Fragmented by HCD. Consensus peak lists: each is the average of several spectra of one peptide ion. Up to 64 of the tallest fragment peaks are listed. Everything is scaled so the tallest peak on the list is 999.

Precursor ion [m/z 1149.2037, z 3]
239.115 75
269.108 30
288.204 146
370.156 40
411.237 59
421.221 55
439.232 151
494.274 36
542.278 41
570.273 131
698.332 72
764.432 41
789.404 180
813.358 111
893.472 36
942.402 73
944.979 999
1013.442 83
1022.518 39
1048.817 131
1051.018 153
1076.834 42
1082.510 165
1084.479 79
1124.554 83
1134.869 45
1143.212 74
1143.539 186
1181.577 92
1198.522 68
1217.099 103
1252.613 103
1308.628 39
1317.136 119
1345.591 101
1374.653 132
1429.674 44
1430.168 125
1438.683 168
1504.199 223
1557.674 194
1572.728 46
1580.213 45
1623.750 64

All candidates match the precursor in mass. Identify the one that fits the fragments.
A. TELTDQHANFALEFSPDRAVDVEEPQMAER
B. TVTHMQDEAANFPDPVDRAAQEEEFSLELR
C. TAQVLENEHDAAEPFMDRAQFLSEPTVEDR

TVTHMQDEAANFPDPVDRAAQEEEFSLELR (B). Matching the b and y ions to the spectrum gives 0 for A, 26 for B and 2 for C.

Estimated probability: 0.99
Assignments: 288.204: y2, 764.432: y6, 893.472: y7, 1022.518: y8, 789.404: y13^2+, 944.979: y16^2+, 1051.018: y18^2+, 1124.554: y19^2+, 1181.577: y20^2+, 1217.099: y21^2+, 1252.613: y22^2+, 1317.136: y23^2+, 1374.653: y24^2+, 1438.683: y25^2+, 1504.199: y26^2+, 1572.728: y27^2+, 1048.817: y27^3+, 1082.510: y28^3+, 439.232: b4, 570.273: b5, 698.332: b6, 813.358: b7, 942.402: b8, 1013.442: b9, 1084.479: b10, 1198.522: b11, 1345.591: b12, 1557.674: b14, 1308.628: y23-NH3^2+, 1429.674: y25-H2O^2+, 1430.168: y25-NH3^2+, 421.221: b4-H2O, 411.237: a4, 542.278: a5, 1143.212: precursor-H2O^3+, 1143.539: precursor-NH3^3+, 239.115: internal TH, 269.108: internal HM, 370.156: internal THM